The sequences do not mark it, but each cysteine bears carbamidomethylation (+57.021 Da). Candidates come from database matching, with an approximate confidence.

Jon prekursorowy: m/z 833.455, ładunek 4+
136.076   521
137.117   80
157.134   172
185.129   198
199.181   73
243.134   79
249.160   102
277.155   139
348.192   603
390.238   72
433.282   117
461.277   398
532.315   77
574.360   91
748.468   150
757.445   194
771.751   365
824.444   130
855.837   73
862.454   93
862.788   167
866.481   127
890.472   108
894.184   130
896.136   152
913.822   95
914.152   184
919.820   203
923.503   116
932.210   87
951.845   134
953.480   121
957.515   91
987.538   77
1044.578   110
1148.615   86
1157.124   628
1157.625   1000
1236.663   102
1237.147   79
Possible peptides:
1. ALYLIATNGTPELQNPEKLSPIFRDFLNR (confidence 90%)
Modified residues: none | Calculated mass: 3329.7772 Da | Intensity explained: 76% | Neutral mass: 3329.791 Da | Order taken from the database: A1-L2, G9-T10, P11-L13, P16-R29
Explained peaks: y19(2+) isotope = 1157.625; y19(2+) = 1157.124; b3 = 348.192; Y immonium = 136.076; b4 = 461.277; y19(3+) = 771.751; y24(3+) = 919.820; b2 = 185.129; a2 = 157.134; y22(3+) isotope = 862.788; y23(3+) = 896.136; internal LY = 277.155; y21(3+) = 824.444; y14(2+) = 866.481; a4 = 433.282; y15(2+) = 923.503; internal LY-CO = 249.160; y22(3+) = 862.454; b5 = 574.360; y25(3+) = 957.515; y19-NH3(2+) = 1148.615; internal EL = 243.134; y16(2+) = 987.538; internal LYL = 390.238

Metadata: organism=Homo sapiens. Sample conditions: extract: whole proteome; method: triplex SILAC (light/medium/heavy), basic reversed-phase fractionation, Q Exactive; silac mix: light DMSO, medium lenalidomide 1 uM, heavy lenalidomide 10 uM; fraction: 10. Proteins were subjected to digestion with trypsin. Peptides were fragmented with HCD.